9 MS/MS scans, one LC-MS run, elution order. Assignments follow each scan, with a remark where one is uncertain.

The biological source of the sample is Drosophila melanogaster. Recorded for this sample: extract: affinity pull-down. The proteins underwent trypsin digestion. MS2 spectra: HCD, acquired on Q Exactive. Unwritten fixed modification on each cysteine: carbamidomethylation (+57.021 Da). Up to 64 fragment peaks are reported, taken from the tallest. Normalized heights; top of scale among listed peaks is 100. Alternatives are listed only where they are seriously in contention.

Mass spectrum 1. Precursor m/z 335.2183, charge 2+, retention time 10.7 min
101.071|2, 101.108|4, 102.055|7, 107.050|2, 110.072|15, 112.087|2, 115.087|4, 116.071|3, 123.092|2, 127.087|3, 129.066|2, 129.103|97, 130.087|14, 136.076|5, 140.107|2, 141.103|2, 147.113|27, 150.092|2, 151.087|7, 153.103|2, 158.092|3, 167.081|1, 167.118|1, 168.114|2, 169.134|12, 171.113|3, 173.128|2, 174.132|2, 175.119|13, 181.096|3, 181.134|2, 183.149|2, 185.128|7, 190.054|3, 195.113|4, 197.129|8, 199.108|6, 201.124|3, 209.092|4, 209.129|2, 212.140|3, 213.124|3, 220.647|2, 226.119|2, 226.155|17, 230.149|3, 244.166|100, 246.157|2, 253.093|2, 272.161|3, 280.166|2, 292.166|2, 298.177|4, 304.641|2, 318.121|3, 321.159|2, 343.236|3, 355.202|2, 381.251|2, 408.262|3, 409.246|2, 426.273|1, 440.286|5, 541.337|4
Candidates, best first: no reliable match
Observed mass: 668.422 Da

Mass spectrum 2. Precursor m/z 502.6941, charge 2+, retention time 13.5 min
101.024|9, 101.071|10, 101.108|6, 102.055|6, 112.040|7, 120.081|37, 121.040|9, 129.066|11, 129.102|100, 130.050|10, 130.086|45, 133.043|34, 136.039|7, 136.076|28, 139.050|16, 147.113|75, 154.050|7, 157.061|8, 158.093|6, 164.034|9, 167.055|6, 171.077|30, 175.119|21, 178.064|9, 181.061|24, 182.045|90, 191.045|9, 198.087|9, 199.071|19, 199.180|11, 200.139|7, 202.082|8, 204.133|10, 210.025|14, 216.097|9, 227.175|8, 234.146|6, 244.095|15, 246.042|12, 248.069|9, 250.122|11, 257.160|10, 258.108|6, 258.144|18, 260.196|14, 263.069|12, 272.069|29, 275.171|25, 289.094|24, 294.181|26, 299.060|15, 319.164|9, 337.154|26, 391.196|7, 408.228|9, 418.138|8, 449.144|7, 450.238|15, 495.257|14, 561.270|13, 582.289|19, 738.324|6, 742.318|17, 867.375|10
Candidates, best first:
- DM[+15.9949]CSSNFK (98%)
Precursor mass error: -0.3 ppm
Matched intensity: 38%
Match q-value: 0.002
Observed mass: 1003.374 Da
Fragment ions: 129.102 = y1-H2O, 147.113 = y1, 130.086 = y1-NH3, 120.081 = imm. F, 133.043 = imm. C(cam), 294.181 = y2, 582.289 = y5, 199.071 = b2-CH4SO, 742.318 = y6, 495.257 = y4, 263.069 = b2, 408.228 = y3, 449.144 = internal-CSSN, 391.196 = y3-NH3, 101.108 = imm. K

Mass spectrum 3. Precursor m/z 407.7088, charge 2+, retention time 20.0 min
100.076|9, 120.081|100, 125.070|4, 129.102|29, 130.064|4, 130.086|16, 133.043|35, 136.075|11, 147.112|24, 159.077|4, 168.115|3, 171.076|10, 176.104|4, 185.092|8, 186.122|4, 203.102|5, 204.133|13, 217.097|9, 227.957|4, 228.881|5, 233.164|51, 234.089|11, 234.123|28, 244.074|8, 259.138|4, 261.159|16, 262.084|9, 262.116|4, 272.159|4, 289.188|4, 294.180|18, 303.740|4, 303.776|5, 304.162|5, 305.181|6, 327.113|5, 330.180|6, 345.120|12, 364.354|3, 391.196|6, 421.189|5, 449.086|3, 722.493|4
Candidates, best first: no reliable match
Observed mass: 813.403 Da

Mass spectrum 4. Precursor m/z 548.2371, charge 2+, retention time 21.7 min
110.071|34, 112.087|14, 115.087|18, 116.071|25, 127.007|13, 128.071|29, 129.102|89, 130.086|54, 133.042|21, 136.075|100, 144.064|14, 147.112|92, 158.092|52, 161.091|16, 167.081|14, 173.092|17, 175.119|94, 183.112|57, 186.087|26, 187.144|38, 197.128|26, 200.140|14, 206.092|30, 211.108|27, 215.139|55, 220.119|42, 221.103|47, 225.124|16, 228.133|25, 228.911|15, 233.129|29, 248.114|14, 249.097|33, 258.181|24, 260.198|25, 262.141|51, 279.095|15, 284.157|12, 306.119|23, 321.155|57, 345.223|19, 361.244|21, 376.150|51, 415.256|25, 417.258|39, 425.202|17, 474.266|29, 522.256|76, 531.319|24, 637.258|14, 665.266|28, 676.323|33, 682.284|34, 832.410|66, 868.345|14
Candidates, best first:
- INADCPYDK (85%)
Precursor mass error: -9.7 ppm
Matched intensity: 35%
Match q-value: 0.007
Observed mass: 1094.460 Da
Fragment ions: 136.075 = imm. Y, 147.112 = y1, 129.102 = y1-H2O, 522.256 = y4, 130.086 = y1-NH3, 376.150 = internal-PYD, 262.141 = y2, 682.284 = y5, 211.108 = b2-NH3, 228.133 = b2, 133.042 = imm. C(cam), 425.202 = y3, 868.345 = y7, 200.140 = a2

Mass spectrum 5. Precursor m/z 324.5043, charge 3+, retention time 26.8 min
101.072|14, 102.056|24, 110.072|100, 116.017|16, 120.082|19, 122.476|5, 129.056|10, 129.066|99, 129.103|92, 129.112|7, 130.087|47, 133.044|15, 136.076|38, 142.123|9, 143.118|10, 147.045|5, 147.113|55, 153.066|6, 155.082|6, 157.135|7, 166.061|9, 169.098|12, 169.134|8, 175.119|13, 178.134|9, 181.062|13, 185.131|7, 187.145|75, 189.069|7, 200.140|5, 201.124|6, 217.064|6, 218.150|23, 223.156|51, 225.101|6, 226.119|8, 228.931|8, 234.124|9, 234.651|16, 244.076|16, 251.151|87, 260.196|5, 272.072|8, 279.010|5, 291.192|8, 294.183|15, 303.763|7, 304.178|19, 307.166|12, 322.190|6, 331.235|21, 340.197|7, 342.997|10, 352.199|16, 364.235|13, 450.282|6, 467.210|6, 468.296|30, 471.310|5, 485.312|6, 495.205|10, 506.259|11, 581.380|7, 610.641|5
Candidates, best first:
- ECTIHLAK (95%)
Precursor mass error: +0.5 ppm
Matched intensity: 41%
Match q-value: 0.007
Observed mass: 970.491 Da
Fragment ions: 110.072 = imm. H, 129.103 = y1-H2O, 147.113 = y1, 130.087 = y1-NH3, 468.296 = y4, 102.056 = a1, 218.150 = y2, 331.235 = y3, 234.651 = y4^2, 352.199 = internal-TIH, 133.044 = imm. C(cam), 364.235 = internal-IHL, 272.072 = b2-H2O, 291.192 = y5^2, 581.380 = y5, 322.190 = internal-HLA, 450.282 = y4-H2O, 201.124 = y2-NH3, 200.140 = y2-H2O

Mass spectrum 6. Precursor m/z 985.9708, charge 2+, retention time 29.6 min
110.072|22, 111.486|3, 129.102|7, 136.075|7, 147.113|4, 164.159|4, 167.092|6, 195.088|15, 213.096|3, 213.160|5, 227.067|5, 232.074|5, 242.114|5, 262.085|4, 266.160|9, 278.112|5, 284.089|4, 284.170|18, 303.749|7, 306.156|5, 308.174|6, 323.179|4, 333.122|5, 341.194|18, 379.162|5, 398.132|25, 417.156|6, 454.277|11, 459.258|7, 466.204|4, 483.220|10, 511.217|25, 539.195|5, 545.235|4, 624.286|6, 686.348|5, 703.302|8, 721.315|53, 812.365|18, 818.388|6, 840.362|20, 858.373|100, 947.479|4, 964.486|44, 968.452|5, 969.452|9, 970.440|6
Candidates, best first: unknown
Observed mass: 1969.927 Da

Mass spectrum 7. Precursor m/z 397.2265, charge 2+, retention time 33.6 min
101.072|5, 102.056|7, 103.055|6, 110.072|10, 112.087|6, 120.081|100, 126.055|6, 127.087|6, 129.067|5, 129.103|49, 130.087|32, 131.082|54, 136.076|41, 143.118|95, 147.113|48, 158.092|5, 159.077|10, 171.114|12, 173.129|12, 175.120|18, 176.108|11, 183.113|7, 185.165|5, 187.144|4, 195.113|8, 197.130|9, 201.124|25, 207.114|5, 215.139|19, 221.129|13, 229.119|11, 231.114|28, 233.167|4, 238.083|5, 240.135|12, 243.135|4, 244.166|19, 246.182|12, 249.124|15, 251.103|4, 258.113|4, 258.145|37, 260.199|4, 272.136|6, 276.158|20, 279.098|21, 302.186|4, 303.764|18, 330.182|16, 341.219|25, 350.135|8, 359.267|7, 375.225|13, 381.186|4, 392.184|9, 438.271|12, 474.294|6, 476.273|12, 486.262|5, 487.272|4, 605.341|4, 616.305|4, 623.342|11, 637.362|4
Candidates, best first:
- AVFTVEK (80%)
Observed mass: 792.438 Da
Fragment ions: 120.081 = imm. F, 143.118 = a2, 129.103 = y1-H2O, 147.113 = y1, 258.145 = y2-H2O, 130.087 = y1-NH3, 276.158 = y2, 375.225 = y3, 476.273 = y4, 171.114 = b2, 623.342 = y5, 102.056 = imm. E

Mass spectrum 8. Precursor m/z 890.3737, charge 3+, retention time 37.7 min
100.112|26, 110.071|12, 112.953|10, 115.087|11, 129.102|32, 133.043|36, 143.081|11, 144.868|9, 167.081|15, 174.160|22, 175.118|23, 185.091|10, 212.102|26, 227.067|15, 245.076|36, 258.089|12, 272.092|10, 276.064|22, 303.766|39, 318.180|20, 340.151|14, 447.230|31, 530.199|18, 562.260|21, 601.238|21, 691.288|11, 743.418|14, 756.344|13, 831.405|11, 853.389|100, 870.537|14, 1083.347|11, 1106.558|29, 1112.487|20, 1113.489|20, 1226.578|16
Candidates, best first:
- EDLCDPNPCGTNAICVPGHDNTGR (90%)
Precursor mass error: -2.7 ppm
Matched intensity: 50%
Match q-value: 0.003
Observed mass: 2668.099 Da
Fragment ions: 853.389 = y8, 245.076 = b2, 133.043 = imm. C(cam), 447.230 = y4, 175.118 = y1, 601.238 = internal-PCGTNA, 562.260 = y5, 1113.489 = y10 iso1, 1112.487 = y10, 530.199 = internal-PCGTN, 227.067 = b2-H2O, 340.151 = b3-H2O, 756.344 = y7, 110.071 = imm. H

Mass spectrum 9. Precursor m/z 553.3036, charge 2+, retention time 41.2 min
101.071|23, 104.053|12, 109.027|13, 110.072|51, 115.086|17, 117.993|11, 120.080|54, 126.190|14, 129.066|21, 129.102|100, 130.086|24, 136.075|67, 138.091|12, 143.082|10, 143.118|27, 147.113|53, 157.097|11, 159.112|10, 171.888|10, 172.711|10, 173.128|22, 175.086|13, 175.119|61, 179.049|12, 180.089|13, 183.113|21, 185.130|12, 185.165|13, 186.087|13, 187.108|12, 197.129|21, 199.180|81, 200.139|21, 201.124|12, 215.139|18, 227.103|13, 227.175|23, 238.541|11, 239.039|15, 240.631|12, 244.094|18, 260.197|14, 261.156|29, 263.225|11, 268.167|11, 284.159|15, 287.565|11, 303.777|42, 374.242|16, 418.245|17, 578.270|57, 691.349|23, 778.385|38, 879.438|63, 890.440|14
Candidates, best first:
- LLTSLCTAAR (95%)
Precursor mass error: -3.1 ppm
Matched intensity: 27%
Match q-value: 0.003
Observed mass: 1104.593 Da
Fragment ions: 199.180 = a2, 879.438 = y8, 175.119 = y1, 578.270 = y5, 778.385 = y7, 691.349 = y6, 227.175 = b2, 418.245 = y4